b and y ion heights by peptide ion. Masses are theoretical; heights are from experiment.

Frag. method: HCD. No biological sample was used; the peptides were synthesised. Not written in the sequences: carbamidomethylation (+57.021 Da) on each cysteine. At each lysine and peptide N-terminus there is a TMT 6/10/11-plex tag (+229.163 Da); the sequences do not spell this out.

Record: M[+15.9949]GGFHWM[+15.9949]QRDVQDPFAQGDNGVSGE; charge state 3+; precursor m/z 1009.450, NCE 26
148.060 6 y1
292.114 9 y3
554.749 5 b7^2+
562.247 5 y6
734.295 16 y8
754.342 9 b10^2+
775.376 6 b5
803.876 7 b11^2+
862.354 11 y9
867.906 23 b12^2+
925.419 100 b13^2+
933.391 11 y10
1047.480 24 b15^2+
1082.998 28 b16^2+
1147.028 27 b17^2+
1177.512 14 y12
1233.052 10 b19^2+

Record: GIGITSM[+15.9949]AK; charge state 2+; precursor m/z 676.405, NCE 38
287.192 100 b1
376.276 98 y1
400.276 77 b2
447.313 63 y2
457.297 89 b3
570.381 73 b4
671.429 41 b5
681.380 13 y4
758.461 35 b6
782.428 17 y5
905.496 9 b7
952.534 10 y7
976.534 8 b8

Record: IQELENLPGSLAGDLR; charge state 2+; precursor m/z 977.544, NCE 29
175.119 16 y1
288.203 83 y2
343.254 40 b1
460.251 6 y4
471.313 19 b2
531.289 5 y5
600.355 25 b3
713.440 20 b4
842.482 36 b5
885.479 98 y9
956.525 45 b6
998.563 21 y10
1069.609 100 b7
1112.606 34 y11
1241.648 20 y12
1310.715 4 b10
1354.733 28 y13
1483.775 15 y14
1611.834 26 y15
1666.885 50 b14
1779.969 14 b15

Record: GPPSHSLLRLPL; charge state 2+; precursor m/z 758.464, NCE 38
132.102 1 y1
229.155 39 y2
287.192 78 b1
342.239 5 y3
384.244 13 b2
396.714 45 b6^2+
453.256 24 b7^2+
474.803 3 y8^2+
498.340 12 y4
509.798 13 b8^2+
518.319 5 y9^2+
566.846 10 y10^2+
568.329 13 b4
587.848 100 b9^2+
611.424 6 y5
615.372 45 y11^2+
644.390 21 b10^2+
692.917 12 b11^2+
705.388 13 b5
724.508 6 y6
792.420 8 b6
811.540 13 y7
905.504 6 b7
948.599 9 y8
1018.588 8 b8
1035.631 10 y9
1132.684 19 y10
1229.736 21 y11
1287.773 13 b10

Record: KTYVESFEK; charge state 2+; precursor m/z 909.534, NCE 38
376.276 100 y1
475.807 2 b4^2+
505.318 32 y2
540.329 9 b5^2+
583.845 8 b6^2+
587.428 80 b1
652.387 19 y3
657.379 2 b7^2+
688.476 34 b2
721.900 6 b8^2+
739.419 51 y4
851.539 39 b3
868.461 33 y5
950.608 33 b4
967.530 17 y6
1079.650 43 b5
1130.593 20 y7
1166.682 16 b6
1231.641 33 y8
1313.751 11 b7
1442.793 21 b8

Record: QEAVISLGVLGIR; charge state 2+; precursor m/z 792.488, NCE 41
175.119 100 y1
288.203 9 y2
345.224 15 y3
358.229 71 b1
458.309 18 y4
487.271 81 b2
558.308 91 b3
614.398 15 y6
657.377 95 b4
727.482 9 y7
770.461 51 b5
814.515 23 y8
857.493 37 b6
927.599 28 y9
970.577 11 b7
1026.667 18 y10
1027.599 47 b8
1097.704 32 y11
1226.747 23 y12

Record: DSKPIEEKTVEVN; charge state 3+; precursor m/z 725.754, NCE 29
133.061 53 y1
232.129 21 y2
345.197 79 b1
395.247 100 b3^2+
432.229 11 b2
443.774 11 b4^2+
500.316 47 b5^2+
564.837 63 b6^2+
629.358 42 b7^2+
789.487 16 b3
807.987 11 b8^2+
858.511 16 b9^2+
872.516 5 y11^2+
908.045 21 b10^2+
916.032 26 y12^2+
918.546 11 y6
972.566 37 b11^2+
1022.101 11 b12^2+
1047.588 11 y7
1176.631 5 y8
1386.768 16 y10

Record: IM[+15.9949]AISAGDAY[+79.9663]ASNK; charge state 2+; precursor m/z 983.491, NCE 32
343.254 100 b1
376.276 68 y1
561.327 43 b3
577.351 44 y3
648.388 34 y4
674.411 67 b4
761.443 26 b5
832.480 22 b6
889.501 8 b7
891.417 15 y5
962.455 85 y6
1004.528 45 b8
1075.566 8 b9
1077.482 13 y7
1134.503 43 y8
1205.540 29 y9
1292.572 67 y10
1318.595 4 b10
1405.656 17 y11
1476.693 16 y12
1590.707 5 b13
1623.729 8 y13

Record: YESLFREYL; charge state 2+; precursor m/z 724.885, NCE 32
132.102 12 y1
295.165 38 y2
393.234 51 b1
424.208 3 y3
513.284 92 b6^2+
522.276 69 b2
577.806 80 b7^2+
580.309 8 y4
609.308 28 b3
659.337 72 b8^2+
722.392 100 b4
727.377 17 y5
840.461 9 y6
869.461 35 b5
927.493 47 y7
1056.536 32 y8

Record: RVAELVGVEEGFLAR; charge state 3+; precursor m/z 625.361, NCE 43
175.119 38 y1
193.639 7 b1^2+
243.174 2 b2^2+
246.156 10 y2
278.692 6 b3^2+
343.213 100 b4^2+
359.240 9 y3
386.271 14 b1
399.755 28 b5^2+
449.290 13 b6^2+
477.800 38 b7^2+
485.340 2 b2
506.309 5 y4
527.335 11 b8^2+
556.377 3 b3
563.330 33 y5
591.856 13 b9^2+
656.377 6 b10^2+
684.888 10 b11^2+
685.419 34 b4
692.373 20 y6
758.422 1 b12^2+
798.503 14 b5
821.415 21 y7
897.572 3 b6
920.484 4 y8
954.593 12 b7
977.505 22 y9
1053.662 1 b8
1076.573 4 y10
1189.658 1 y11
1368.768 1 b11